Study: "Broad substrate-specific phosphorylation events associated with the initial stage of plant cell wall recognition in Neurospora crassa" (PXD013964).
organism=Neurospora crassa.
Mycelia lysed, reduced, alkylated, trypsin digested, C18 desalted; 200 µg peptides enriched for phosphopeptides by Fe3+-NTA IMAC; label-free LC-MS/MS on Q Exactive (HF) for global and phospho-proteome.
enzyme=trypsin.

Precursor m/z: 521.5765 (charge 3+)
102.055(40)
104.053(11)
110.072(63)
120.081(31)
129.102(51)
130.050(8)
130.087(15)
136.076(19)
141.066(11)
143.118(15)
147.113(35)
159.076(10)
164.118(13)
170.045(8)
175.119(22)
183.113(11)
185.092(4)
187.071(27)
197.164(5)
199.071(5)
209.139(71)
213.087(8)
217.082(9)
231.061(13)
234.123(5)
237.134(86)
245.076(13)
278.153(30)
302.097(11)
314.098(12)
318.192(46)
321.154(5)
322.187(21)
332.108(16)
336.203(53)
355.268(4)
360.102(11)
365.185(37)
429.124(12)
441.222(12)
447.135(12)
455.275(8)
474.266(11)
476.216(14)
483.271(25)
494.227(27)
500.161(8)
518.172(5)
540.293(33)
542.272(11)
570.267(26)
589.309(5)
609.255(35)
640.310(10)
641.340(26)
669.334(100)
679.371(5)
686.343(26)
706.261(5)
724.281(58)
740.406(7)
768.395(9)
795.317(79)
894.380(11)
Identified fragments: 102.055 -> imm. E | 104.053 -> imm. M | 110.072 -> imm. H | 120.081 -> imm. F | 129.102 -> y1-H2O | 130.087 -> y1-NH3 | 147.113 -> y1 | 159.076 -> int. GE-CO | 187.071 -> int. GE | 199.071 -> int. ES-H2O | 209.139 -> a2 | 217.082 -> int. ES | 231.061 -> int. DD | 237.134 -> b2 | 245.076 -> int. DE | 278.153 -> y2 | 302.097 -> int. ADD | 314.098 -> int. DES-H2O | 318.192 -> b3-H2O | 332.108 -> int. DES | 336.203 -> b3 | 360.102 -> int. DDE | 365.185 -> y3 | 447.135 -> int. DDES | 455.275 -> a4 | 476.216 -> y4-H2O | 483.271 -> b4 | 494.227 -> y4 | 540.293 -> b5 | 609.255 -> y5 | 641.340 -> a6 | 669.334 -> b6 | 724.281 -> y6 | 795.317 -> y7 | 894.380 -> y8
Match: HVVFGEVADDESMK
Chance of being right: 0.99
Chemical formula: C67H103N17O24S; Monoisotopic mass: 1561.7083 Da; Precursor mass error: -0.4 ppm; Matched intensity: 78%; Backbone bonds with an ion: 12 of 13; Protein match: Peptidyl-prolyl cis-trans isomerase, mitochondrial (csr-1, P10255); Protein's organism: Neurospora crassa